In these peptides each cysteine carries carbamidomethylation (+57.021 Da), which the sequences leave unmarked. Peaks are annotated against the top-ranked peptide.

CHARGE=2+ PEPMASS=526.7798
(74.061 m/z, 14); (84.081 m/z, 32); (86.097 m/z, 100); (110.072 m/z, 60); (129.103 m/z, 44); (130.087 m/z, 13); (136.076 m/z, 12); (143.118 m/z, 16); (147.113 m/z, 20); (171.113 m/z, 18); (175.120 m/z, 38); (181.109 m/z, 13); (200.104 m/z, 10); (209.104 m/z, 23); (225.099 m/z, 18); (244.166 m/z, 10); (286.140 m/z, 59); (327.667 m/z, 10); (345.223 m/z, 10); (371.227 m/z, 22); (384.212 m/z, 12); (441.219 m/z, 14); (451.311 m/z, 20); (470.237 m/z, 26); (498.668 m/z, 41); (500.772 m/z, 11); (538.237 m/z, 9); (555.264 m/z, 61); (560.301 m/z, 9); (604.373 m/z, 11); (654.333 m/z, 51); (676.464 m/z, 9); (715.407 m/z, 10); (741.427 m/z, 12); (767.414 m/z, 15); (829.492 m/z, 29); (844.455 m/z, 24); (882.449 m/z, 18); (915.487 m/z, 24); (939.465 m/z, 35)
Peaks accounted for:
- y1, 175.120
- y3, 441.219
- y4, 555.264
- y5, 654.333
- y5++, 327.667
- y6, 767.414
- y6++, 384.212
- y7, 882.449
- y8, 939.465
- y8++, 470.237
- b2, 171.113
- b3, 286.140
- y4-NH3, 538.237
- a2, 143.118
- immonium L/I, 86.097
- immonium H, 110.072
Ranked matches:
#1 LGDLVNHER (firm)
Modified residues: none
Chemical formula: C44H73N15O15
Monoisotopic mass: 1051.5411 Da
Backbone bonds with an ion: 7 of 8
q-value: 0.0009
Measured neutral mass: 1051.545 Da
Order not fixed by the main ion series: H7-E8

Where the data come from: The biological material was derived from Burkholderia sp. H5.7(2011). Conditions of this sample: strain: SRS-46; genome: SAMN08567954; material: cells; treatment: untreated (no uranium); dose: 0 µM uranium; time: 1 day; medium: 4 M medium with 0.04% yeast extract. Digestion was done with trypsin. Note that the instrument was Q Exactive.